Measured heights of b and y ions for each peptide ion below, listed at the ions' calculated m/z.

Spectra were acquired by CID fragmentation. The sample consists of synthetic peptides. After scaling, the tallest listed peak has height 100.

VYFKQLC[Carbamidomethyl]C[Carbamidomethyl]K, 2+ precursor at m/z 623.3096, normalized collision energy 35
263.1390, 23 <b2>; 290.6327, 2 <y4²⁺>;
307.1435, 12 <y2>; 410.2074, 10 <b3>;
418.7095, 7 <y6²⁺>; 467.1741, 30 <y3>;
470.2415, 1 <b7²⁺>; 492.2437, 100 <y7²⁺>;
538.3024, 4 <b4>; 550.2568, 1 <b8²⁺>;
573.7754, 64 <y8²⁺>; 580.2582, 35 <y4>;
666.3610, 11 <b5>; 708.3168, 55 <y5>;
779.4450, 16 <b6>; 836.4117, 43 <y6>;
939.4757, 11 <b7>; 983.4801, 67 <y7>;
1099.5063, 7 <b8>; 1146.5435, 1 <y8>

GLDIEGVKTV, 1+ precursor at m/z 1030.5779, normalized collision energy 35
347.2289, 10 <y3>; 399.2238, 4 <b4>;
446.2973, 3 <y4>; 503.3188, 18 <y5>;
528.2664, 5 <b5>; 585.2878, 7 <b6>;
632.3614, 7 <y6>; 684.3563, 62 <b7>;
745.4454, 29 <y7>; 812.4512, 10 <b8>;
860.4724, 10 <y8>; 913.4989, 100 <b9>;
973.5565, 1 <y9>

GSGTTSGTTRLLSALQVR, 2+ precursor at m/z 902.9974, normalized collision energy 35
274.1874, 9 <y2>; 303.1299, 9 <b4>;
402.2459, 20 <y3>; 404.1776, 9 <b5>;
491.2096, 8 <b6>; 510.2594, 6 <b11²⁺>;
515.3300, 27 <y4>; 528.3378, 12 <y9²⁺>;
548.2311, 12 <b7>; 578.8617, 19 <y10²⁺>;
586.3671, 42 <y5>; 610.3175, 6 <b13²⁺>;
629.3855, 8 <y11²⁺>; 645.8361, 6 <b14²⁺>;
649.2787, 8 <b8>; 673.3992, 100 <y6>;
701.4122, 41 <y13²⁺>; 702.3781, 15 <b15²⁺>;
750.3264, 15 <b9>; 751.9361, 32 <y14²⁺>;
766.4073, 17 <b16²⁺>; 786.4832, 86 <y7>;
802.4600, 15 <y15²⁺>; 815.9416, 9 <b17²⁺>;
830.9706, 32 <y16²⁺>; 899.5673, 19 <y8>;
906.4276, 5 <b10>; 1019.5116, 25 <b11>;
1055.6683, 8 <y9>; 1132.5957, 43 <b12>;
1156.7161, 34 <y10>; 1219.6277, 23 <b13>;
1257.7638, 5 <y11>; 1290.6648, 22 <b14>;
1314.7852, 10 <y12>; 1401.8173, 10 <y13>;
1403.7489, 34 <b15>; 1502.8649, 2 <y14>;
1531.8075, 36 <b16>; 1603.9126, 29 <y15>;
1630.8759, 40 <b17>; 1660.9341, 6 <y16>